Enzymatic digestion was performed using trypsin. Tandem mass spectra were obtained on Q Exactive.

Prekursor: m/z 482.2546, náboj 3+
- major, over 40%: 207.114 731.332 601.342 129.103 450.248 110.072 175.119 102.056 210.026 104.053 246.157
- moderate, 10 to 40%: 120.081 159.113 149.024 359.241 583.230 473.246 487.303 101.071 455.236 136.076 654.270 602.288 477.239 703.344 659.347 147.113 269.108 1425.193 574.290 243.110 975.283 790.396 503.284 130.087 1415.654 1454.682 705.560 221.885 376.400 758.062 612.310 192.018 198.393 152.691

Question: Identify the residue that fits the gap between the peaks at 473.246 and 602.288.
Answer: The distance between the peaks is 129.042, which fits the residue mass of glutamate (E), 129.043.

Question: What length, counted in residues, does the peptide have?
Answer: Residue count: 13.

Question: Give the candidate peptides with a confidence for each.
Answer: {"RGATSEEINQLAR": "99%"}

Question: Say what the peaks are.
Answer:
* 175.119 = y(1) +R
* 246.157 = y(2) +A
* 359.241 = y(3) +L
* 487.303 = y(4) +Q
* 601.342 = y(5) +N
* 473.246 = b(5)
* 602.288 = b(6) +E
* 731.332 = b(7) +E
* 455.236 = b(5)-H2O
* 101.071 = imm. Q
* 102.056 = imm. E